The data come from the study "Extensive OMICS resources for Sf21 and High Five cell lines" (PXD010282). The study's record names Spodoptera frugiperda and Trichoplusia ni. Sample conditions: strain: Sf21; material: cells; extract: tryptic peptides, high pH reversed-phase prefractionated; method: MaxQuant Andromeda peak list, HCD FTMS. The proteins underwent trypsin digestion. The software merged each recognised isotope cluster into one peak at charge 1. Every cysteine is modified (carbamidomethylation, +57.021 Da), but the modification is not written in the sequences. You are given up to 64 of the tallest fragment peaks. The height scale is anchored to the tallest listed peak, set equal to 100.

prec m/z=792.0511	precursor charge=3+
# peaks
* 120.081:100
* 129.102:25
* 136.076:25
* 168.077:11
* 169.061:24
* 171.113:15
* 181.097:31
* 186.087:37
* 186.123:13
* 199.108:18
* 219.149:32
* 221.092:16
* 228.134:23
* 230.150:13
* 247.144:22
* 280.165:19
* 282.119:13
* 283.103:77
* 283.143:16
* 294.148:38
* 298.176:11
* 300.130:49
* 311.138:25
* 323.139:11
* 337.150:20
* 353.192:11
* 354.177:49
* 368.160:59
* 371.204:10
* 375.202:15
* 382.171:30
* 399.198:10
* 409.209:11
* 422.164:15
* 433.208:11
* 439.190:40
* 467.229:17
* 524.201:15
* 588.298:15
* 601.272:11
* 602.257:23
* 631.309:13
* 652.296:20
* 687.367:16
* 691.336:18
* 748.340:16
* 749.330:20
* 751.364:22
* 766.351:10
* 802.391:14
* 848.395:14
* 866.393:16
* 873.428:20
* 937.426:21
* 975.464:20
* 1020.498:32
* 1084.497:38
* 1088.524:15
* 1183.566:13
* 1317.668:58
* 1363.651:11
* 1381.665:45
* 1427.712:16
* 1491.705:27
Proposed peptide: QGNVGYFVQPTVFADVKDDM[Oxidation]K [almost certain, 99%]
PTMs: oxidation on M20; Formula: C106H160N26O34S; Calculated monoisotopic mass: 2373.1311 Da; Error: +0.2 ppm; Explained intensity: 88%; Cleavages seen: 13 of 20; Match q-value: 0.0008; Observed mass: 2373.131 Da
Ions assigned:
120.081  imm F
283.103  b3-NH3
368.160  int GYF
1317.668  y12-CH4SO
300.130  b3
1381.665  y12
439.190  b5-NH3
1084.497  y9
294.148  y2
186.087  b2
219.149  int FV-CO
1020.498  y9-CH4SO
181.097  int PT-H2O
382.171  b4-NH3
311.138  int YF
129.102  y1-H2O
136.076  imm Y
169.061  b2-NH3
602.257  b6-NH3
228.134  int VQ
751.364  y6
247.144  int FV
937.426  y8
873.428  y8-CH4SO
749.330  b7-NH3
975.464  b9-H2O
652.296  y5
280.165  int PTV-H2O
199.108  int PT
691.336  y12 2+
467.229  int VGYF
283.143  int YF-CO
687.367  y6-CH4SO
748.340  b7-H2O
866.393  y7
221.092  int GY
375.202  int FVQ
588.298  y5-CH4SO
171.113  int PT-CO
524.201  y4
802.391  y7-CH4SO
848.395  b8-NH3
230.150  y2-CH4SO
1183.566  y10
631.309  int PTVFAD
282.119  b3-H2O
168.077  b2-H2O
298.176  int PTV
1363.651  y12-H2O
601.272  b6-H2O
433.208  int VFAD
766.351  b7
371.204  a4
399.198  b4